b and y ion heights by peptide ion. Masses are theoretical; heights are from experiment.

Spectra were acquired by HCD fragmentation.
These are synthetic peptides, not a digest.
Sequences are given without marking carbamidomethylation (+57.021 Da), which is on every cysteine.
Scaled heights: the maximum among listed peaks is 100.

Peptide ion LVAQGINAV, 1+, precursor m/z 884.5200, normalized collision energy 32
- 767.441:38 "b8"
- 696.404:17 "b7"
- 672.367:19 "y7"
- 601.330:25 "y6"
- 582.361:30 "b6"
- 469.277:100 "b5"
- 416.250:5 "y4"
- 412.255:30 "b4"
- 303.166:27 "y3"
- 284.197:59 "b3"
- 213.160:84 "b2"

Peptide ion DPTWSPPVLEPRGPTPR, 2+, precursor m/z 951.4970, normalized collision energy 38
- 1402.780:3 "y13"
- 1315.748:16 "y12"
- 1218.695:3 "y11"
- 893.984:100 "y16(2+)"
- 845.457:11 "y15(2+)"
- 794.933:7 "y14(2+)"
- 780.448:27 "y7"
- 701.894:13 "y13(2+)"
- 658.378:45 "y12(2+)"
- 527.294:11 "y5"
- 470.272:2 "y4"
- 314.135:18 "b3"
- 272.172:7 "y2"
- 213.087:9 "b2"
- 175.119:12 "y1"

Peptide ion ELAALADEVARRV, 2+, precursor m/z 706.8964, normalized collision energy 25
- 729.437:100 "y6"
- 684.356:67 "b7"
- 648.357:42 "b12(2+)"
- 642.375:50 "y12(2+)"
- 600.394:14 "y5"
- 585.833:9 "y11(2+)"
- 569.329:9 "b6"
- 550.315:7 "y10(2+)"
- 498.292:13 "b5"
- 385.208:14 "b4"
- 365.222:72 "y6(2+)"
- 314.171:11 "b3"
- 274.187:7 "y2"
- 243.134:9 "b2"

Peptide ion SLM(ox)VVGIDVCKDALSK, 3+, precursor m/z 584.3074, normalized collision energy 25
- 1205.620:4 "y11"
- 1035.514:3 "y9"
- 821.419:3 "y7"
- 775.899:100 "y14(2+)"
- 702.382:59 "y13(2+)"
- 652.848:53 "y12(2+)"
- 603.317:42 "b6"
- 574.803:4 "y10(2+)"
- 546.296:5 "b5"
- 518.261:15 "y9(2+)"
- 460.747:6 "y8(2+)"
- 447.227:8 "b4"
- 418.266:3 "y4"
- 348.159:14 "b3"
- 234.145:4 "y2"
- 201.123:21 "b2"
- 147.113:3 "y1"

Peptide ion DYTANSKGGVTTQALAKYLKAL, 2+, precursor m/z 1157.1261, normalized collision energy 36
- 1219.741:13 "y11"
- 1118.693:8 "y10"
- 1099.613:8 "y21(2+)"
- 1091.579:20 "b21(2+)"
- 1018.081:8 "y20(2+)"
- 993.464:22 "b10"
- 992.013:12 "b19(2+)"
- 935.471:28 "b18(2+)"
- 919.598:12 "y8"
- 894.395:22 "b9"
- 837.374:27 "b8"
- 831.501:8 "y16(2+)"
- 806.513:25 "y7"
- 735.476:42 "y6"
- 697.831:27 "b14(2+)"
- 662.312:14 "b13(2+)"
- 652.257:28 "b6"
- 607.381:18 "y5"
- 565.225:21 "b5"
- 451.182:24 "b4"
- 444.318:22 "y4"
- 380.145:98 "b3"
- 331.234:100 "y3"
- 279.098:100 "b2"

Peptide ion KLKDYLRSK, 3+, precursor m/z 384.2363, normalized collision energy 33
- 909.515:11 "y7"
- 781.420:100 "y6"
- 666.393:43 "y5"
- 511.803:16 "y8(2+)"
- 503.330:30 "y4"
- 455.261:27 "y7(2+)"
- 391.214:8 "y6(2+)"
- 390.246:16 "y3"
- 333.700:11 "y5(2+)"
- 242.186:16 "b2"
- 234.145:8 "y2"
- 147.113:32 "y1"

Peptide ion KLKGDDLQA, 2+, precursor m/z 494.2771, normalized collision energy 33
- 898.499:5 "b8"
- 859.452:7 "y8"
- 770.441:100 "b7"
- 746.368:9 "y7"
- 657.357:72 "b6"
- 542.330:17 "b5"
- 449.753:17 "b8(2+)"
- 385.724:31 "b7(2+)"
- 370.281:8 "b3"
- 329.182:28 "b6(2+)"
- 242.186:13 "b2"
- 218.114:21 "y2"

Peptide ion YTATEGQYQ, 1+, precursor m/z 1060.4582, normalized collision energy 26
- 914.389:47 "b8"
- 796.347:22 "y7"
- 751.326:74 "b7"
- 725.310:36 "y6"
- 624.262:28 "y5"
- 623.267:16 "b6"
- 566.246:32 "b5"
- 495.220:38 "y4"
- 438.198:19 "y3"
- 437.203:24 "b4"
- 336.155:7 "b3"
- 310.140:100 "y2"
- 265.118:13 "b2"
- 147.076:22 "y1"

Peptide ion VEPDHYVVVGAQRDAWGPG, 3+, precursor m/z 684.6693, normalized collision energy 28
- 1311.680:1 "y13"
- 1113.544:9 "y11"
- 1095.547:2 "b10"
- 1038.526:7 "b9"
- 1014.475:19 "y10"
- 957.454:5 "y9"
- 940.458:62 "b17(2+)"
- 939.457:17 "b8"
- 912.445:30 "y17(2+)"
- 911.947:23 "b16(2+)"
- 886.417:8 "y8"
- 840.389:14 "b7"
- 818.908:25 "b15(2+)"
- 783.389:8 "b14(2+)"
- 758.358:6 "y7"
- 741.320:10 "b6"
- 725.875:3 "b13(2+)"
- 578.257:5 "b5"
- 557.275:1 "y11(2+)"
- 470.232:2 "b8(2+)"
- 420.698:3 "b7(2+)"
- 416.193:4 "y4"
- 230.114:51 "y3"
- 229.118:17 "b2"
- 173.092:100 "y2"

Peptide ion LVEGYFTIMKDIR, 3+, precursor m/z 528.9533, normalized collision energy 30
- 1243.650:2 "y10"
- 1023.566:15 "y8"
- 876.497:25 "y7"
- 775.449:17 "y6"
- 736.384:17 "y12(2+)"
- 686.850:58 "y11(2+)"
- 662.365:25 "y5"
- 622.329:21 "y10(2+)"
- 593.818:6 "y9(2+)"
- 531.325:9 "y4"
- 512.286:11 "y8(2+)"
- 438.752:5 "y7(2+)"
- 403.230:7 "y3"
- 388.228:1 "y6(2+)"
- 342.202:1 "b3"
- 331.686:1 "y5(2+)"
- 288.203:100 "y2"
- 213.160:27 "b2"
- 175.119:7 "y1"

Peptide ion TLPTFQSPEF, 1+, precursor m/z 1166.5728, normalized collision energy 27
- 1065.525:2 "y9"
- 1001.494:4 "b9"
- 952.441:100 "y8"
- 775.398:22 "b7"
- 754.341:7 "y6"
- 688.366:10 "b6"
- 607.272:9 "y5"
- 560.308:6 "b5"
- 479.214:26 "y4"
- 413.239:2 "b4"
- 392.182:41 "y3"
- 312.192:1 "b3"
- 295.129:2 "y2"
- 215.139:3 "b2"

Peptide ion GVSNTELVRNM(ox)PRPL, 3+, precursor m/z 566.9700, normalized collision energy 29
- 771.906:100 "y13(2+)"
- 728.390:17 "y12(2+)"
- 671.369:22 "y11(2+)"
- 620.845:16 "y10(2+)"
- 556.324:12 "y9(2+)"
- 499.782:6 "y8(2+)"
- 482.309:2 "y4"
- 450.248:4 "y7(2+)"
- 244.129:3 "b3"
- 229.155:2 "y2"
- 157.097:16 "b2"

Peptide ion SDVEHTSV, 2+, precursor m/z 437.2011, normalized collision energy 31
- 786.363:23 "y7"
- 756.316:6 "b7"
- 671.336:59 "y6"
- 669.284:20 "b6"
- 572.267:40 "y5"
- 568.236:16 "b5"
- 443.225:53 "y4"
- 336.172:4 "y6(2+)"
- 335.146:4 "b6(2+)"
- 306.166:5 "y3"
- 302.135:6 "b3"
- 205.118:18 "y2"
- 203.066:100 "b2"
- 118.086:37 "y1"

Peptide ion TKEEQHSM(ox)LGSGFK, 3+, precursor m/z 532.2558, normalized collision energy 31
- 979.467:5 "y9"
- 842.408:32 "y8"
- 753.353:5 "b6"
- 724.827:6 "b13(2+)"
- 683.309:100 "y12(2+)"
- 622.782:5 "b11(2+)"
- 618.788:17 "y11(2+)"
- 616.294:5 "b5"
- 608.340:25 "y6"
- 554.266:7 "y10(2+)"
- 495.256:33 "y5"
- 490.237:13 "y9(2+)"
- 488.235:6 "b4"
- 438.235:16 "y4"
- 377.180:5 "b6(2+)"
- 359.193:7 "b3"
- 351.203:6 "y3"
- 294.181:7 "y2"
- 230.150:32 "b2"
- 176.105:8 "y3(2+)"
- 147.113:55 "y1"